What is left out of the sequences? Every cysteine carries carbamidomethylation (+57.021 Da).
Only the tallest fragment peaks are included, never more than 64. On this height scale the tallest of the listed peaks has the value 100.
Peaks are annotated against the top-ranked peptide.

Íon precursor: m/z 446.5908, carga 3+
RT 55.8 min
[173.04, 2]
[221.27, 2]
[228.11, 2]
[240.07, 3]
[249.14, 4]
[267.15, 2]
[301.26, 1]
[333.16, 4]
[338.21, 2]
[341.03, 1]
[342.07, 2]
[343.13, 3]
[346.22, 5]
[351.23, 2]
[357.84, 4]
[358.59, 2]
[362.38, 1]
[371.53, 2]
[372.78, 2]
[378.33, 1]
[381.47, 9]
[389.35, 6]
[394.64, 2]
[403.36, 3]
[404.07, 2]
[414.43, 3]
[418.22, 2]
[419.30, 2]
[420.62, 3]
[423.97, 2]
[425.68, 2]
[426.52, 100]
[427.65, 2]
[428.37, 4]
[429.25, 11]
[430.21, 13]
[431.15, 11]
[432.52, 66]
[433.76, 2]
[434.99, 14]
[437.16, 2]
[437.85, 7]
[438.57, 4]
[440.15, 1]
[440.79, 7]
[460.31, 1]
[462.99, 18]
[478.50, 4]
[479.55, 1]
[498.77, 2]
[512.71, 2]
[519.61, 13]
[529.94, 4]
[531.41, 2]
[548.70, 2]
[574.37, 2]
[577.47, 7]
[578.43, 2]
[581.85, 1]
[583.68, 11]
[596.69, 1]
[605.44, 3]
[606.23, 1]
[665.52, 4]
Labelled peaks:
y5+ 577.47
y6++ +H 357.84
y8++ +PL 462.99
y9++ +I 519.61
y10++ +K 583.68
b6++ 381.47
y5+ isotope 578.43
Ranked matches:
1. (carb)-EKIPLHVFSPK | moderate, 75%
2. EK(carb)IPLHVFSPK | very low, 5%
3. other | very low, 20%
Measured neutral mass: 1336.751 Da

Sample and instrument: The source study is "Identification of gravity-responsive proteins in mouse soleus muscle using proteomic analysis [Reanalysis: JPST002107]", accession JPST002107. The sample comes from Mus musculus. The sample: strain: C57BL/6J; material: soleus muscle; treatment: hypergravity. Proteolytic enzyme: trypsin. The experiment used LTQ Orbitrap Elite as its mass spectrometer. MS2 resolution: low (0.5 m/z tolerance).